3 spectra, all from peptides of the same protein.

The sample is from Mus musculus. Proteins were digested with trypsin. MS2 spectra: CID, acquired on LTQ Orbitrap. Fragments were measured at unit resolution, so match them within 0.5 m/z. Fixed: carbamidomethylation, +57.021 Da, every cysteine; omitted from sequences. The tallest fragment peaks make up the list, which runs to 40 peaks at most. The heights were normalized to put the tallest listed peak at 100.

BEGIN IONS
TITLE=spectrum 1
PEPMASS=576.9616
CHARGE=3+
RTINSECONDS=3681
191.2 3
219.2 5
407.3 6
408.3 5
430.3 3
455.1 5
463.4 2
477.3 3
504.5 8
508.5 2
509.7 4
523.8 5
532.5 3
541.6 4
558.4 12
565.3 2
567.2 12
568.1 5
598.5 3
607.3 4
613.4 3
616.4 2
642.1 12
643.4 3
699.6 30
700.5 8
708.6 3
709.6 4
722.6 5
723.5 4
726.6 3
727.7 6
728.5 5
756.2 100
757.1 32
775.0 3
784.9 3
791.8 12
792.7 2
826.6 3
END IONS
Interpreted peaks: y12++ at 756.2, y11++ at 699.6, y10++ at 642.1, y4-NH3 at 558.4, y13++ or b13++ at 791.8, b2 at 219.2, y7++ at 477.3, a2 at 191.2, y9++ at 598.5
Match: FAIDSNQLHQLWEK
How sure: firm

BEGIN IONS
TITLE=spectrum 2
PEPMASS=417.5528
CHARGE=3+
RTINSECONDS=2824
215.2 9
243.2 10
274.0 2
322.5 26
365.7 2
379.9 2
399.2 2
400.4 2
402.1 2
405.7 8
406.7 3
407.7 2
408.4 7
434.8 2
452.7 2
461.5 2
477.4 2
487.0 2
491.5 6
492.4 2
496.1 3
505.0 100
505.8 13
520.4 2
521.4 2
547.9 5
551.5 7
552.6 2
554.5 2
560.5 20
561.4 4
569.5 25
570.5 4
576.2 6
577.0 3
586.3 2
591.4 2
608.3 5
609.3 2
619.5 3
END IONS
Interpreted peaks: y8++ at 505.0, y5++ at 322.5, y9++ at 569.5, y9-H2O++ at 560.5, b2 at 243.2, a2 or y5+++ at 215.2, b5 at 608.3, b5 iso1 at 609.3
Match: IESYDLHFVK
How sure: firm

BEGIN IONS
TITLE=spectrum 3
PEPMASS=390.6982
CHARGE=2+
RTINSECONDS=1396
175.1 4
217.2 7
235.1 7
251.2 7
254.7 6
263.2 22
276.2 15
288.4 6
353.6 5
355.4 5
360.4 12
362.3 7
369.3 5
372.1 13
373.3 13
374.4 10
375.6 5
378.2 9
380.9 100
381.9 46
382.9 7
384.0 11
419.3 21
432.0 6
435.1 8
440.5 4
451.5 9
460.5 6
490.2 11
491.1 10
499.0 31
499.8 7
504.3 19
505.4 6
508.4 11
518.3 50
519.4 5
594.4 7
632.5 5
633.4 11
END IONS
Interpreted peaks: y5 at 518.3, b2 at 263.2, y4 at 419.3, y6 at 633.4, a2 at 235.1, y5 iso1 at 519.4
Match: FDVGTNK
How sure: good

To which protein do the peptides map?
Phosphatidylinositol 4,5-bisphosphate 5-phosphatase A (Inpp5j, P59644).

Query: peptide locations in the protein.
IESYDLHFVK (605-614), FAIDSNQLHQLWEK (615-628), FDVGTNK (657-663).

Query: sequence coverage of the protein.
Of the 1003 residues in the protein, the peptides cover 31, or 3%.